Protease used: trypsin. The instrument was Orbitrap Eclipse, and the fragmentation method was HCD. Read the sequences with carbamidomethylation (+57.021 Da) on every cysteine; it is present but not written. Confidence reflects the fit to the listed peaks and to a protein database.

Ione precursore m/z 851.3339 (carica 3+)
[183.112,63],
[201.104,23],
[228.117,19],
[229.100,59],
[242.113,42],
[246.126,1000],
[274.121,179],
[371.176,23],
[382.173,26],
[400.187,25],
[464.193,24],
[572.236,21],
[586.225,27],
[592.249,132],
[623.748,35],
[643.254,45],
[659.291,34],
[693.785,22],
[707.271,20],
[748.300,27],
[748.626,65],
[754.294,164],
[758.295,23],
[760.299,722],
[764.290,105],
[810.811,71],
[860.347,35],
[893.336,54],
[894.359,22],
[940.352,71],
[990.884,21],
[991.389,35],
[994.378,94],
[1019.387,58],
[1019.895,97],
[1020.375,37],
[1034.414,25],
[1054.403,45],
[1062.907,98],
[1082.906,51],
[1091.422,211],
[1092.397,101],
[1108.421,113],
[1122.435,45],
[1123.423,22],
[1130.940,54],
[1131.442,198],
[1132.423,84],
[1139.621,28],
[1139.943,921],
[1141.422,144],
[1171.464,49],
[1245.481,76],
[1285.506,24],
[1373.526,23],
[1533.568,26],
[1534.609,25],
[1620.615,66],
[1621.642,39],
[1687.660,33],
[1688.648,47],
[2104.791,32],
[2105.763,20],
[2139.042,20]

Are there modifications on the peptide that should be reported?
None to report.

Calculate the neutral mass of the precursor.
The calculation (m/z − 1.00728) × 3 returns 2550.980 Da.

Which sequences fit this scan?
CLPGSGTCVSCQHNTEGDQCER
Estimated probability: 0.99

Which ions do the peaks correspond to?
m/z 464.193: y3+
m/z 592.249: y4+
m/z 707.271: y5+
m/z 764.290: y6+
m/z 893.336: y7+
m/z 994.378: y8+
m/z 1108.421: y9+
m/z 1245.481: y10+
m/z 1373.526: y11+
m/z 1533.568: y12+
m/z 1620.615: y13+
m/z 810.811: y13++
m/z 860.347: y14++
m/z 940.352: y15++
m/z 990.884: y16++
m/z 1019.387: y17++
m/z 1062.907: y18++
m/z 1091.422: y19++
m/z 1139.943: y20++
m/z 760.299: y20+++
m/z 274.121: b2+
m/z 371.176: b3+
m/z 758.295: y12-H2O++
m/z 1054.403: y18-NH3++
m/z 1082.906: y19-NH3++
m/z 1130.940: y20-H2O++
m/z 1131.442: y20-NH3++
m/z 246.126: a2+
m/z 242.113: int. PGS
m/z 991.389: y16++ M+1
m/z 1019.895: y17++ M+1